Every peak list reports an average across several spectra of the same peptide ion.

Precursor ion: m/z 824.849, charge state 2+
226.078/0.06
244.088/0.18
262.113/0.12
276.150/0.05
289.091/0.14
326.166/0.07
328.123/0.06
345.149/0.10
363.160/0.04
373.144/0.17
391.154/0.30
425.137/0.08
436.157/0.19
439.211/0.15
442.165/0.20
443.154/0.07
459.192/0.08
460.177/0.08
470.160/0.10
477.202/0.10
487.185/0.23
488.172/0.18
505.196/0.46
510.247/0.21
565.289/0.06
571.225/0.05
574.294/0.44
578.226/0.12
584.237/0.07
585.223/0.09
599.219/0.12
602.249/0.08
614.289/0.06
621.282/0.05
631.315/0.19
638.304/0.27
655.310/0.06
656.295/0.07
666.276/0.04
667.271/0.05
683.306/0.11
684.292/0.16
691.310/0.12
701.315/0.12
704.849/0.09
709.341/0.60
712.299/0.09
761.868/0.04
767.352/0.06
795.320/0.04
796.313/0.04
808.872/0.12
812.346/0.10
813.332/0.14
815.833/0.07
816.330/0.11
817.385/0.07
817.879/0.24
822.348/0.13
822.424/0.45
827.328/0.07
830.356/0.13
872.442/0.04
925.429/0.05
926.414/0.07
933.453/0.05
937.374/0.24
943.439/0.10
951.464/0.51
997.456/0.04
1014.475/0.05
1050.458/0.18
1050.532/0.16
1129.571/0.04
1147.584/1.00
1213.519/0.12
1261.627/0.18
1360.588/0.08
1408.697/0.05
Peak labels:
m/z 578.226: y4
m/z 691.310: y5 +L
m/z 822.348: y6 +M
m/z 937.374: y7 +D
m/z 1050.458: y8 +L
m/z 1213.519: y9 +Y
m/z 1360.588: y10 +F
m/z 289.091: b2 +C[Carbamidomethyl]Q
m/z 436.157: b3 +F
m/z 599.219: b4 +Y
m/z 712.299: b5 +L
m/z 827.328: b6 +D
m/z 571.225: a4
m/z 815.833: parent-18^2
m/z 816.330: parent-17^2
Leading candidate: C[Carbamidomethyl]QFYLDMLNEC[Carbamidomethyl]R, probability 0.99
PTMs: carbamidomethylation on C1 and carbamidomethylation on C11; Chemical formula: C69H105N19O22S3; Theoretical neutral mass: 1647.6844 Da; Bond coverage: 7 of 11; Stretches of unproven order: C1-Q2, N9-R12

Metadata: The sample analysed here came from Zea mays. Fragmentation method: CID.